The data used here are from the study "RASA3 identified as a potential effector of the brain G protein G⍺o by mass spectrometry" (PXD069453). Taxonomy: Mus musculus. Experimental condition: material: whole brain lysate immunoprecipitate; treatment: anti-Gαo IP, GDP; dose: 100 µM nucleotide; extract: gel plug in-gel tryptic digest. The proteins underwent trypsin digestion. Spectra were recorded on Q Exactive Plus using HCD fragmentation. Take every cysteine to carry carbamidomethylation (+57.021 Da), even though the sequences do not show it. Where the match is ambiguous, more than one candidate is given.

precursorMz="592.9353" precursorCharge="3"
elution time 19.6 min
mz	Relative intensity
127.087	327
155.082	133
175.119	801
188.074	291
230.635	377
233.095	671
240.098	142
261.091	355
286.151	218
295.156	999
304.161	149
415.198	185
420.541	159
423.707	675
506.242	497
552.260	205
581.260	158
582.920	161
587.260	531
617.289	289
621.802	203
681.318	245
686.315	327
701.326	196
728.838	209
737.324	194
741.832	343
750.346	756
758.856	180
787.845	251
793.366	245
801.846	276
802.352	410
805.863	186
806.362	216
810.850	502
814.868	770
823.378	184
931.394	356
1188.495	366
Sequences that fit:
#1 MEQERQEQEERER (0.99)
Modifications: none
Elemental formula: C68H113N25O29S
Error: -0.9 ppm
Share of listed intensity explained: 70%
Bond coverage: 9 of 12
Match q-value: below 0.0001
Species: Mus musculus
Precursor neutral mass: 1775.784 Da
Identified fragments:
| m/z | ion |
|---|---|
| 295.156 | y4^2+ |
| 175.119 | y1 |
| 814.868 | y12-NH3^2+ |
| 750.346 | y11-NH3^2+ |
| 423.707 | y6^2+ |
| 233.095 | a2 |
| 587.260 | precursor-NH3^3+ |
| 506.242 | y11^3+ |
| 802.352 | b6 |
| 230.635 | y3^2+ |
| 1188.495 | b9 |
| 931.394 | b7 |
| 261.091 | b2 |
| 686.315 | y10-NH3^2+ |
| 801.846 | b12^2+ |
| 286.151 | y2-H2O |
| 552.260 | y8^2+ |
| 701.326 | y5-NH3 |
| 737.324 | b11^2+ |
| 415.198 | y6-NH3^2+ |
| 823.378 | y12^2+ |
| 758.856 | y11^2+ |
| 304.161 | y2 |